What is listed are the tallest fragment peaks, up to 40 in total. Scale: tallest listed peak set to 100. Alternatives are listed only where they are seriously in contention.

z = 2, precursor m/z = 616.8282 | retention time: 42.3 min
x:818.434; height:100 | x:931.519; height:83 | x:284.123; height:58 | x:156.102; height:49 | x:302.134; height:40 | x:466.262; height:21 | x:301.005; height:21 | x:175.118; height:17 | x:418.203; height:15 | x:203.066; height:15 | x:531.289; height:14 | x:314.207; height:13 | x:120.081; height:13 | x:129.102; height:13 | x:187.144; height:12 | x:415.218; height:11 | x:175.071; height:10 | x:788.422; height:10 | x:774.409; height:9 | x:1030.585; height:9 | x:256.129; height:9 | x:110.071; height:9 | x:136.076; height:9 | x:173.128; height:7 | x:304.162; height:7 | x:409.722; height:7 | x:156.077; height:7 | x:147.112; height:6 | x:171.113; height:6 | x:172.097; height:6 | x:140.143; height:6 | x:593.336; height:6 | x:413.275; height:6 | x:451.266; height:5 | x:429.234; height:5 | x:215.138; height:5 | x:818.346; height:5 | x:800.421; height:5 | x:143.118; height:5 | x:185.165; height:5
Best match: DSVLK[Lactyl]SLNER
Est. probability: 90%
PTMs: lactylation on K5; Calculated mass: 1231.6408 Da; Precursor error: +0.8 ppm; Share of listed intensity explained: 65%; Bonds covered: 7 of 9; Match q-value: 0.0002; Observed mass: 1231.642 Da; Residues the ladder does not order: D1-S2, K5-S6
Peak labels:
175.12 → y1
304.16 → y2
418.20 → y3
531.29 → y4
818.43 → y6
409.72 → y6++
931.52 → y7
466.26 → y7++
1030.59 → y8
203.07 → b2
302.13 → b3
415.22 → b4
800.42 → y6-H2O
284.12 → b3-H2O
175.07 → a2
314.21 → int. LK[Lactyl]
413.28 → int. VLK[Lactyl]

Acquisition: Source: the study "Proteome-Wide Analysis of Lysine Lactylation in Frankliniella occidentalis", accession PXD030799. organism=Frankliniella sp. BIOUG14947-G11. Proteins were subjected to digestion with trypsin. Instrument and fragmentation method: Q Exactive HF, HCD.